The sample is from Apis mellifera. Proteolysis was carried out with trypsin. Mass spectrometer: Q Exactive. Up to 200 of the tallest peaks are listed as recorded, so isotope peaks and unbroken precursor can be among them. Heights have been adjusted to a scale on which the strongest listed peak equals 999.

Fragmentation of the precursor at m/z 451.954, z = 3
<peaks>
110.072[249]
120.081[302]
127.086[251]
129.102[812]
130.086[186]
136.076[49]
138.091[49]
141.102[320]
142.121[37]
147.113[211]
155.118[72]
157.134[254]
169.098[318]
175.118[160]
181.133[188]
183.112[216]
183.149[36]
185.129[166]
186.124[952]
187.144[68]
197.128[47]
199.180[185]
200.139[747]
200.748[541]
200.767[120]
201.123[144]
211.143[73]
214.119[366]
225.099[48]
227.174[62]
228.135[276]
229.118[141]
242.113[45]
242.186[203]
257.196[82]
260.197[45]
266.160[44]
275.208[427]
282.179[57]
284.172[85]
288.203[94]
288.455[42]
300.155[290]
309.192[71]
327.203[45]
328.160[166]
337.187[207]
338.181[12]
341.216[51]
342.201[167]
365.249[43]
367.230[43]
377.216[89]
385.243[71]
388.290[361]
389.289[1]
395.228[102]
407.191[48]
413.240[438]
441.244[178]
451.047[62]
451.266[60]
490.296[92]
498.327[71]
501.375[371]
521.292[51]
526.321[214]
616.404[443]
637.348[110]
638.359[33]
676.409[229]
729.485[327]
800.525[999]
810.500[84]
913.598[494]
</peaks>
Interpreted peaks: y1 = 147.113, y2 = 275.208, y3 = 388.290, y4 = 501.375, y5 = 616.404, y6 = 729.485, y6 2+ = 365.249, y7 = 800.525, y8 = 913.598, b2 = 214.119, b3 = 328.160, b4 = 441.244, y1-H2O = 129.102, y1-NH3 = 130.086, y2-H2O = 257.196, a2 = 186.124, internal-ALD = 300.155, internal-VNL = 327.203, internal-NLL = 341.216, internal-LDI = 342.201, internal-LALD = 413.240, y3 13C = 389.289
Proposed peptide: NVNLLALDILKK (very high)
Elemental formula: C62H112N16O17
Calculated mass: 1352.8391 Da
Matched intensity: 50%
Backbone bonds with an ion: 10 of 11
Taxon: Apis mellifera
Measured neutral mass: 1352.840 Da
Residues whose order the peaks leave open: N1-V2